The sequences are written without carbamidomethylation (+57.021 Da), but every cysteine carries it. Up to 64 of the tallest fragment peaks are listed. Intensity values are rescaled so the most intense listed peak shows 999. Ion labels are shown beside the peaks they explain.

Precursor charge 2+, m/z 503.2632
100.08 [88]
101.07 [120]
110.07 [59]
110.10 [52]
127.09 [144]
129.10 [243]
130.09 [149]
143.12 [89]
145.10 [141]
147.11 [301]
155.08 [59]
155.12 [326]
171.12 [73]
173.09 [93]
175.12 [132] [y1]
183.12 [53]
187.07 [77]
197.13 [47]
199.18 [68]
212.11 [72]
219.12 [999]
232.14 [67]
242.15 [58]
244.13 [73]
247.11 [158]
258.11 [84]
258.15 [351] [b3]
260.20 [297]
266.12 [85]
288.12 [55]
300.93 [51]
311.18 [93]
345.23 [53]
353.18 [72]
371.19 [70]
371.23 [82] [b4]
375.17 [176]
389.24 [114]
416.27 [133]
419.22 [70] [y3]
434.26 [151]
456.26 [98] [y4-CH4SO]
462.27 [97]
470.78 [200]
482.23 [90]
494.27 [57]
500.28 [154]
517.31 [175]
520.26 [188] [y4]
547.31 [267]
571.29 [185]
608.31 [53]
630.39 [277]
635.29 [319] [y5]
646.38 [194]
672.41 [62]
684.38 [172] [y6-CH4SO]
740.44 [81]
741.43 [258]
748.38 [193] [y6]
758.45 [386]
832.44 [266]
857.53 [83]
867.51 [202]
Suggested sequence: SGLLDTPM(ox)R
Confidence: strong, 90%
Alternative assignments: nothing close
Mods: oxidation on M8; Monoisotopic mass: 1004.4961 Da; Species: Brochothrix thermosphacta
Further peaks fit a co-eluting peptide: M(ox)VQIQELK (2+), giving y1 147.11, b2 247.11, y2 260.20, b3 375.17, y3 389.24, y4 517.31, y5 630.39, y6 758.45, y7 857.53

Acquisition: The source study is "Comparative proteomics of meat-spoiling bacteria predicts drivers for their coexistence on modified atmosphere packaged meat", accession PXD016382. The sample: material: bacterial cells; medium: meat simulation medium; time: exponential growth phase. The peptides come from proteins digested with trypsin. Note that the data were acquired on Q Exactive HF-X with HCD fragmentation.